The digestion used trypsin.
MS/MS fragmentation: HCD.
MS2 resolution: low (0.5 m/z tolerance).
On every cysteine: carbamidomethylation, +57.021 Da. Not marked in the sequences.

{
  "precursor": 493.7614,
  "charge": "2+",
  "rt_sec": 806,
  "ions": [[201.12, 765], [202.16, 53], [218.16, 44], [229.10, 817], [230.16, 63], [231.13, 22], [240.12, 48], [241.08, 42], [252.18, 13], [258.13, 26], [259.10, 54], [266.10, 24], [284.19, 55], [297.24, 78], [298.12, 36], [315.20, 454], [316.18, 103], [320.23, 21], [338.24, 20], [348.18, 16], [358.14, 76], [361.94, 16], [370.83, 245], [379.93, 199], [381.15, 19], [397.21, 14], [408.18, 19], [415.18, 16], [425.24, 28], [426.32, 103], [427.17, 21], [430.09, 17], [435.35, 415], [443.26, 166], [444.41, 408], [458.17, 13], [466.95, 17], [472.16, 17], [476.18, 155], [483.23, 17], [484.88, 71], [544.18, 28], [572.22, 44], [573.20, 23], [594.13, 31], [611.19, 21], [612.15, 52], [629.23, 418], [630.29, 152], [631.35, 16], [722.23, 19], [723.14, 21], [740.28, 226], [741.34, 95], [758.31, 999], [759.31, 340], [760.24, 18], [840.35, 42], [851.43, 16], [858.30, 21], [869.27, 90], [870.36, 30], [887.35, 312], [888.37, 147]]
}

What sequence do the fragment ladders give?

The precursor at m/z 493.7614 with charge 2+ has a neutral mass of 985.508 Da.

y series read C-terminus first; origin at water plus a proton (19.018):
y2 218.16: +199.14 = tentatively A + K/Q, order unknown
y3 315.20: +97.04 = P
y4 443.26: +128.06 = K/Q
y5 572.22: +128.96 = E
y6 629.23: +57.01 = G
y7 758.31: +129.08 = E
y8 887.35: +129.04 = E
How far from the last y ion to MH+? 99.17 = V

From a start of one proton (1.007), the b ions read from the N-terminal end:
b2 229.10: +228.09 = tentatively D + L/I, or E + V, or M + P, or N + N, order unknown
b3 358.14: +129.04 = E
b4 415.18: +57.04 = G
b5 544.18: +129.00 = E
b ion 840.35: +296.17 = unidentified residues
Spacing between the final b ion and MH+ minus water: 128.15 = K/Q

Across the two ladders, b 840.35 to the complement of y 218.16: 70.99 = A

VEEGEKPAK matches; calculated mass 985.508 Da. The steps do not tell K from Q, so the letters chosen there are not shown by the ladders.

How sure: 0.99
Peaks accounted for: 201.12 (a2) | 218.16 (y2) | 229.10 (b2) | 297.24 (y3-H2O) | 315.20 (y3) | 358.14 (b3) | 370.83 (y7-H2O++) | 379.93 (y7++) | 415.18 (b4) | 425.24 (y4-H2O) | 426.32 (y4-NH3) | 427.17 (y4-NH3 M+1) | 435.35 (y8-H2O++) | 443.26 (y4) | 444.41 (y8++) | 484.88 (parent-H2O++) | 544.18 (b5) | 572.22 (y5) | 629.23 (y6) | 630.29 (y6 M+1) | 740.28 (y7-H2O) | 741.34 (y7-H2O M+1) | 758.31 (y7) | 759.31 (y7 M+1) | 840.35 (b8) | 887.35 (y8) | 888.37 (y8 M+1)